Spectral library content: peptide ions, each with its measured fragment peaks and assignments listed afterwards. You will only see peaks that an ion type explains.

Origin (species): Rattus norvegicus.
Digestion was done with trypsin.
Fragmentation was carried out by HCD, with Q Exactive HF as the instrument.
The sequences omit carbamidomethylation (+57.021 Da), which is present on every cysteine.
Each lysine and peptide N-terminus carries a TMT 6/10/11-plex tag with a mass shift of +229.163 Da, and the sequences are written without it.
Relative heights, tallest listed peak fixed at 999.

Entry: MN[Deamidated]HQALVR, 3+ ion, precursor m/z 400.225
MZ = 110.0717 | I = 999 | assignment = H immonium
MZ = 476.2383 | I = 312 | assignment = b2
MZ = 230.1705 | I = 310 | assignment = cleaved tag
MZ = 175.1192 | I = 309 | assignment = y1
MZ = 458.3090 | I = 181 | assignment = y4
MZ = 101.0716 | I = 138 | assignment = Q immonium
MZ = 586.3726 | I = 119 | assignment = y5
MZ = 613.2971 | I = 109 | assignment = b3
MZ = 569.3433 | I = 91 | assignment = y5-NH3
MZ = 387.2718 | I = 82 | assignment = y3
MZ = 307.1522 | I = 66 | assignment = b3(2+)
MZ = 158.0926 | I = 59 | assignment = y1-NH3
MZ = 112.0872 | I = 47 | assignment = R-NH3 immonium
Assignment confidence: high, 95%

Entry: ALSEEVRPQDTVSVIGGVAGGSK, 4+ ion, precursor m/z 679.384
MZ = 577.3514 | I = 999 | assignment = y4
MZ = 984.5363 | I = 610 | assignment = b17(2+)
MZ = 648.3878 | I = 600 | assignment = y5
MZ = 376.2757 | I = 452 | assignment = y1
MZ = 870.9707 | I = 423 | assignment = b14(2+)
MZ = 812.4309 | I = 369 | assignment = b13-H2O(2+)
MZ = 520.3303 | I = 345 | assignment = y3
MZ = 821.4363 | I = 316 | assignment = b13(2+)
MZ = 230.1707 | I = 204 | assignment = cleaved tag
MZ = 463.3106 | I = 182 | assignment = y2
MZ = 927.5195 | I = 163 | assignment = b15(2+)
MZ = 861.9645 | I = 160 | assignment = b14-H2O(2+)
MZ = 956.0205 | I = 126 | assignment = b16(2+)
MZ = 777.9183 | I = 125 | assignment = b12(2+)
MZ = 101.0712 | I = 120 | assignment = Q immonium
MZ = 728.3839 | I = 119 | assignment = b11(2+)
Assignment confidence: very high, 99%

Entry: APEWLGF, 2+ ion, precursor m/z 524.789
MZ = 230.1704 | I = 999 | assignment = cleaved tag
MZ = 120.0811 | I = 710 | assignment = F immonium
MZ = 713.3827 | I = 702 | assignment = b4
MZ = 527.3026 | I = 537 | assignment = b3
MZ = 166.0866 | I = 449 | assignment = y1
MZ = 223.1076 | I = 359 | assignment = y2
MZ = 159.0919 | I = 307 | assignment = W immonium
MZ = 301.2085 | I = 251 | assignment = b1
MZ = 685.3892 | I = 141 | assignment = a4
MZ = 826.4745 | I = 72 | assignment = b5
MZ = 883.4810 | I = 72 | assignment = b6
Assignment confidence: high, 95%

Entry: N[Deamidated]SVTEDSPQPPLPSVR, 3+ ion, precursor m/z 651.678
MZ = 765.4646 | I = 999 | assignment = y7
MZ = 230.1707 | I = 831 | assignment = cleaved tag
MZ = 383.2346 | I = 474 | assignment = y7(2+)
MZ = 963.4457 | I = 369 | assignment = b7
MZ = 876.4091 | I = 303 | assignment = b6
MZ = 668.4151 | I = 281 | assignment = y6
MZ = 345.1982 | I = 241 | assignment = b1
MZ = 175.1195 | I = 235 | assignment = y1
MZ = 458.2729 | I = 169 | assignment = y4
MZ = 632.3475 | I = 152 | assignment = b4
MZ = 945.4340 | I = 134 | assignment = b7-H2O
MZ = 531.2994 | I = 128 | assignment = b3
MZ = 761.3892 | I = 101 | assignment = b5
MZ = 1188.5625 | I = 100 | assignment = b9
MZ = 101.0714 | I = 93 | assignment = Q immonium
MZ = 102.0556 | I = 85 | assignment = E immonium
Assignment confidence: very high, 99%